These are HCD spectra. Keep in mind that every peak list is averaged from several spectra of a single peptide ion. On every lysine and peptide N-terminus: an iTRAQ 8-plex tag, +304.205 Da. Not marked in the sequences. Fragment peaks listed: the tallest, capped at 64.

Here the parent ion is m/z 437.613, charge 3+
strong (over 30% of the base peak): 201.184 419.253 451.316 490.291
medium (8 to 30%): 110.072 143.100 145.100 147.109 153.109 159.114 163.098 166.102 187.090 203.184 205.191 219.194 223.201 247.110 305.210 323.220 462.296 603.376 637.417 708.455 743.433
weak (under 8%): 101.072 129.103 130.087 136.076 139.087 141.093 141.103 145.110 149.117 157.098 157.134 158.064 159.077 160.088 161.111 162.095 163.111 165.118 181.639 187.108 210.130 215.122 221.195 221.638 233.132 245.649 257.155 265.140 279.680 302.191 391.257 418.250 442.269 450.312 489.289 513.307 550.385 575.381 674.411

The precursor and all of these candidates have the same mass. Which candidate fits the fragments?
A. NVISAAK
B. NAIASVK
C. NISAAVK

B, i.e. NAIASVK. b and y ions matched in the spectrum: 2 for A, 8 for B and 3 for C.

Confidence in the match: 99%
Marked peaks: 159.077 int. AS, 159.114 int. SV-28, 187.108 int. SV, 305.210 tag ion, 391.257 a1, 419.253 b1, 451.316 y1, 462.296 a2, 490.291 b2, 550.385 y2, 575.381 a3, 603.376 b3, 637.417 y3, 674.411 b4, 708.455 y4, 743.433 b5-18